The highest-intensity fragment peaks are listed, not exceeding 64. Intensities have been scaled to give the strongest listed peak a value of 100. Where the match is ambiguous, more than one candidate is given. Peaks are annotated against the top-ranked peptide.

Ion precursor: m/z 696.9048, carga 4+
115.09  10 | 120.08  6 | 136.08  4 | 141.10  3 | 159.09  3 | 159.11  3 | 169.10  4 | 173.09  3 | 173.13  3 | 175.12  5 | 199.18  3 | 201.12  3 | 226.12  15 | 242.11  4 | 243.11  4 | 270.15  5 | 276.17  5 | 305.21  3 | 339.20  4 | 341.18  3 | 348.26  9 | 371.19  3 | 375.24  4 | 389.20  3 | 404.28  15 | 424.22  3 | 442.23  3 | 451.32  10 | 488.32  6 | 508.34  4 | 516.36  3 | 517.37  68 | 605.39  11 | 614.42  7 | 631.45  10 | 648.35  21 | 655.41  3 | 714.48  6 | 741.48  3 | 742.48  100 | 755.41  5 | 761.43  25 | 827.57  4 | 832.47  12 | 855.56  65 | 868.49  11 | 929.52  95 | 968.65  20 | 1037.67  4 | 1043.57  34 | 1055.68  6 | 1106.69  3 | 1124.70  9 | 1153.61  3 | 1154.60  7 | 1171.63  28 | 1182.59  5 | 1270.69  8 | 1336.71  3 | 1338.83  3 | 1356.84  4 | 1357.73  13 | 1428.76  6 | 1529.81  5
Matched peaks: 175.12 (y1), 276.17 (y2), 375.24 (y3), 488.32 (y4), 648.35 (y5), 761.43 (y6), 832.47 (y7), 929.52 (y8), 1043.57 (y9), 1171.63 (y10), 1270.69 (y11), 1357.73 (y12), 1428.76 (y13), 1529.81 (y14), 404.28 (b1), 517.37 (b2), 614.42 (b3), 742.48 (b4), 855.56 (b5), 968.65 (b6), 1055.68 (b7), 1356.84 (b10), 1153.61 (y10-H2O), 1154.60 (y10-NH3), 1037.67 (b7-H2O), 1124.70 (b8-H2O), 1338.83 (b10-H2O), 714.48 (a4), 827.57 (a5), 141.10 (internal PA-CO), 169.10 (internal PA), 173.09 (internal TA), 173.13 (internal IS-CO), 201.12 (internal IS), 226.12 (internal PQ), 243.11 (internal QN), 339.20 (internal LPQ), 389.20 (internal SSIT), 305.21 (whole tag)
Suggested sequence: (tmtpro)-VLPQLISSITASVQNPALC(cam)LVTR
Posterior probability: 99%
Chemical formula: C117[13C]7H215N31[15N]2O36S; Mass error: -0.1 ppm; Cleavages seen: 21 of 22; Neutral mass: 2783.590 Da

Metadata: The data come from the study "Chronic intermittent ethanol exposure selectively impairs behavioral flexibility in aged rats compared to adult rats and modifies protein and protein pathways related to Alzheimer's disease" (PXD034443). This sample is of Rattus norvegicus origin. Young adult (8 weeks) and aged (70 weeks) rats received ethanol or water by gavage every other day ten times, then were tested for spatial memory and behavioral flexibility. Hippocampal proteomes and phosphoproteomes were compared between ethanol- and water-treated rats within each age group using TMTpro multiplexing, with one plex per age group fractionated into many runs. The sample: material: hippocampus; time: aged (70 weeks old at start); tmt mix: ethanol gavage and water gavage rats; fraction: 15. The protease used was trypsin. Mass spectrometer: Q Exactive HF.